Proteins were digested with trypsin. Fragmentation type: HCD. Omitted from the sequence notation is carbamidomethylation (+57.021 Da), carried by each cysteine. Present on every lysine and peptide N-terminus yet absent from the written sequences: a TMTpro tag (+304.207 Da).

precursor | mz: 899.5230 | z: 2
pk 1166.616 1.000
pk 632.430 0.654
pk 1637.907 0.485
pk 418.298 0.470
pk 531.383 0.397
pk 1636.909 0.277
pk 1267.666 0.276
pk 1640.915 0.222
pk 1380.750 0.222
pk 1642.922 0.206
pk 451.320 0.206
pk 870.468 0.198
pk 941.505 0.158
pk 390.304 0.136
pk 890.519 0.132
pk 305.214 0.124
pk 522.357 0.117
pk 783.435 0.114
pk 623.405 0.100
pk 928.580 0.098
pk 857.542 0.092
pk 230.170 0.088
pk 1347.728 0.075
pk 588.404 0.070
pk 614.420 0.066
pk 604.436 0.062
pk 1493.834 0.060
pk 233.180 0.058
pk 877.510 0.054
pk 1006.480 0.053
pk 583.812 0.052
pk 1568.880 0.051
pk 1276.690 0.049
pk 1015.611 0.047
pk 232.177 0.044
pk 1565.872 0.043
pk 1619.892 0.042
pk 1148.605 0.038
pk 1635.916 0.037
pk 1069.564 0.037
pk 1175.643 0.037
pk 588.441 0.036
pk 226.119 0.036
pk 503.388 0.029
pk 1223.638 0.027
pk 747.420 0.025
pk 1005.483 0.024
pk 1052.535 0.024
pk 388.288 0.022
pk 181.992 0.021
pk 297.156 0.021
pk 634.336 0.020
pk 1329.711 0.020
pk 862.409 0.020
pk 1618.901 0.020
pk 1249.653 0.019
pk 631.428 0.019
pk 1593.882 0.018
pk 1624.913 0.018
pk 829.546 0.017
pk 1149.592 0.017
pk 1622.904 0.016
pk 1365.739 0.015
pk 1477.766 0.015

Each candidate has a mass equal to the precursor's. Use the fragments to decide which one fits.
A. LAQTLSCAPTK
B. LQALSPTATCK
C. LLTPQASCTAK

Best fit: C
In terms of matched b and y ions, the counts are 4 for A, 6 for B and 21 for C.

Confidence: confident
Ions assigned: y1 451.320, y2 522.357, y3 623.405, y4 783.435, y5 870.468, y6 941.505, y7 1069.564, y8 1166.616, y8++ 583.812, y9 1267.666, y9++ 634.336, y10 1380.750, b1 418.298, b2 531.383, b3 632.430, b5 857.542, b6 928.580, b7 1015.611, b8 1175.643, b9 1276.690, b10 1347.728, y7-NH3 1052.535, y8-H2O 1148.605, y8-NH3 1149.592, y9-H2O 1249.653, b3-H2O 614.420, b10-H2O 1329.711, a1 390.304, a2 503.388, a3 604.436, a5 829.546, p-H2O++ 890.519, internal PQ 226.119, internal PQA 297.156, cleaved tag 305.214